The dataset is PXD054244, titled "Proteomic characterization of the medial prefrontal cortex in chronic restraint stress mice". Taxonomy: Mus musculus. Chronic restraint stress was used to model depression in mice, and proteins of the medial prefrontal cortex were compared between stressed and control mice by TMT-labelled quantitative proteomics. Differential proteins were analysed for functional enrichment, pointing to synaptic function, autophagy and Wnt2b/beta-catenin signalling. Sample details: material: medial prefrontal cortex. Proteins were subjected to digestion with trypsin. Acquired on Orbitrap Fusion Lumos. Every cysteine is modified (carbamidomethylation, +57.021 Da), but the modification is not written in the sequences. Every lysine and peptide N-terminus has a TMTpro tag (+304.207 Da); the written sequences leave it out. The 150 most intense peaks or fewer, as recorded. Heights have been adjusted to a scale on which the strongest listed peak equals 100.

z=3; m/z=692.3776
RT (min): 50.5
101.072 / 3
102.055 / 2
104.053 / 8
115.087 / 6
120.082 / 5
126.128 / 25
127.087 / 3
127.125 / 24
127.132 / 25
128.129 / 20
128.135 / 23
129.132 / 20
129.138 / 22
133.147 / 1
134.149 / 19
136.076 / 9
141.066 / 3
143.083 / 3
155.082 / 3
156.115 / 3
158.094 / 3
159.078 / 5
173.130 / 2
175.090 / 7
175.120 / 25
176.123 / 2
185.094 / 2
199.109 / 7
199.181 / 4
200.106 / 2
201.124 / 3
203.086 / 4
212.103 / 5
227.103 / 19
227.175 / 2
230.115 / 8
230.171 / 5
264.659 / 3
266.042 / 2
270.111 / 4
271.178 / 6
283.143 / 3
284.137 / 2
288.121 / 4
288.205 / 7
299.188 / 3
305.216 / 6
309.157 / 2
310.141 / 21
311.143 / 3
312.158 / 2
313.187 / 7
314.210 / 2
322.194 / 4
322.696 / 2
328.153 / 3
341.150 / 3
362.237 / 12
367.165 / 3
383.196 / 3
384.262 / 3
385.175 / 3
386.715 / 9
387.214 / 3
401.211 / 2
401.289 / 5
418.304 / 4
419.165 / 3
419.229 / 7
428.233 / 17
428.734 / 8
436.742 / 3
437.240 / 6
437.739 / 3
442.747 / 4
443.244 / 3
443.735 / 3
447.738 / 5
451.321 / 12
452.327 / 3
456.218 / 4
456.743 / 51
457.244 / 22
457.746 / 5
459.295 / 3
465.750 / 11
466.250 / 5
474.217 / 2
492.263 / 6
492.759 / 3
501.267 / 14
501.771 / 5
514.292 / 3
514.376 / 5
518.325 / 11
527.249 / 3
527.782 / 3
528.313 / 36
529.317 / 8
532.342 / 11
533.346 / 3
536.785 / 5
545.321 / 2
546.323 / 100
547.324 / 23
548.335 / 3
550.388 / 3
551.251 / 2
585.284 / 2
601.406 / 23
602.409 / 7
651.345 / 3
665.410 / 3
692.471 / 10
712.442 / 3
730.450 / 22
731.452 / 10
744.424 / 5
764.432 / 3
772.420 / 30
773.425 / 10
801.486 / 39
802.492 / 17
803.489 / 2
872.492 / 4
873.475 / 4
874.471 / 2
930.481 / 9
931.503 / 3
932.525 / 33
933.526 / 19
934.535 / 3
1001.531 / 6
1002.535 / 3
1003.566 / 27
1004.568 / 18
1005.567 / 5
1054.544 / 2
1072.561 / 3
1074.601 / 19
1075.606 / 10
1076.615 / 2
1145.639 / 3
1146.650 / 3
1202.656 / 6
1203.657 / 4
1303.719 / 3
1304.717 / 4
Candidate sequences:
1. GPSPETGAAAMAESIIIR: confident, 99%
Monoisotopic mass: 2074.1053 Da
Precursor mass error: +2.7 ppm
Explained intensity: 73%
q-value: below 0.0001
Organism: Mus musculus
Precursor neutral mass: 2074.111 Da
Order not shown by the fragments: P4-E5
What each peak is: 102.055 = imm E; 104.053 = imm M; 115.087 = int(AA-CO); 126.128 = reporter ion; 127.125 = reporter ion; 127.132 = reporter ion; 128.129 = reporter ion; 128.135 = reporter ion; 129.132 = reporter ion; 129.138 = reporter ion; 133.147 = reporter ion; 134.149 = reporter ion; 141.066 = int(TG-H2O); 143.083 = int(AA); 158.094 = y1-NH3; 159.078 = int(TG); 173.130 = int(SI-CO); 175.090 = int(AM-CO); 175.120 = y1; 176.123 = y1 13C; 185.094 = int(PS); 199.109 = int(PE-CO); 199.181 = int(II-CO); 200.106 = int(GAA); 201.124 = int(SI); 203.086 = int(AM); 212.103 = int(TGA-H2O); 227.103 = int(PE); 227.175 = int(II); 230.115 = int(TGA); 270.111 = int(ETG-H2O); 271.178 = y2-NH3; 288.121 = int(ETG); 288.205 = y2; 305.216 = whole tag; 310.141 = int(PET-H2O); 311.143 = int(PET-H2O) 13C; 314.210 = int(SII); 328.153 = int(PET); 362.237 = b1; 384.262 = y3-NH3; 385.175 = int(PETG); 401.289 = y3; 419.165 = int(MAES); 459.295 = b2; 514.376 = y4; 518.325 = a3; 527.249 = int(PETGAA); 528.313 = b3-H2O; 529.317 = b3-H2O 13C; 546.323 = b3; 547.324 = b3 13C; 601.406 = y5; 602.409 = y5 13C; 712.442 = y6-H2O; 730.450 = y6; 731.452 = y6 13C; 744.424 = a5; 772.420 = b5; 773.425 = b5 13C; 801.486 = y7; 802.492 = y7 13C; 803.489 = y7 13C2; 873.475 = b6; 874.471 = b6 13C; 930.481 = b7; 932.525 = y8; 933.526 = y8 13C; 934.535 = y8 13C2; 1001.531 = b8; 1002.535 = b8 13C; 1003.566 = y9; 1004.568 = y9 13C; 1005.567 = y9 13C2; 1054.544 = b9-H2O; 1072.561 = b9; 1074.601 = y10; 1075.606 = y10 13C; 1076.615 = y10 13C2; 1145.639 = y11; 1146.650 = y11 13C; 1202.656 = y12; 1203.657 = y12 13C; 1303.719 = y13; 1304.717 = y13 13C